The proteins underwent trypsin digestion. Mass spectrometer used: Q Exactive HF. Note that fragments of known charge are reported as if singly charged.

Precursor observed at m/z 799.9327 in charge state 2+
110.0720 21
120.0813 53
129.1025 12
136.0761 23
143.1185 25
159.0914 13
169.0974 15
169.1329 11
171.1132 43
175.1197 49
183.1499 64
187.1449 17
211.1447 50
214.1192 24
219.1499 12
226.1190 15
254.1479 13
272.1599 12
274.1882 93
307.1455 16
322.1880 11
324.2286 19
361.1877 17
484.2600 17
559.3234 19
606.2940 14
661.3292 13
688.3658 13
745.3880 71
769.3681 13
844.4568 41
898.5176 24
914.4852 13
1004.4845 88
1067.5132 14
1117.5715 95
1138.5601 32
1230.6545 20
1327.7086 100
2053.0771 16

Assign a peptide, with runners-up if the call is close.
GLTPILC[+57.0215]VGEGLDVR
Probability correct: 0.99

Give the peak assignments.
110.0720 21 n/a
120.0813 53 n/a
129.1025 12 n/a
136.0761 23 n/a
143.1185 25 a_2
159.0914 13 n/a
169.0974 15 n/a
169.1329 11 n/a
171.1132 43 b_2
175.1197 49 y_1
183.1499 64 int PI-CO
187.1449 17 n/a
211.1447 50 int PI
214.1192 24 n/a
219.1499 12 n/a
226.1190 15 n/a
254.1479 13 b_3-H2O
272.1599 12 b_3
274.1882 93 y_2
307.1455 16 n/a
322.1880 11 n/a
324.2286 19 int PIL
361.1877 17 n/a
484.2600 17 int PILC[+57.0215]
559.3234 19 y_5
606.2940 14 n/a
661.3292 13 n/a
688.3658 13 y_6
745.3880 71 y_7
769.3681 13 n/a
844.4568 41 y_8
898.5176 24 n/a
914.4852 13 n/a
1004.4845 88 y_9
1067.5132 14 n/a
1117.5715 95 y_10
1138.5601 32 n/a
1230.6545 20 y_11
1327.7086 100 y_12
2053.0771 16 n/a

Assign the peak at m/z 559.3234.
The annotation at m/z 559.3234 is y_5, which stands for the last 5 residues (GLDVR), charge 1+.

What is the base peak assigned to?
The ion y_12 gives the peak at m/z 1327.7086; it corresponds to the last 12 residues (PILCVGEGLDVR), charge 1+.

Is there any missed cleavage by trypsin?
The peptide contains none.

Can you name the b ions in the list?
b2 and b3.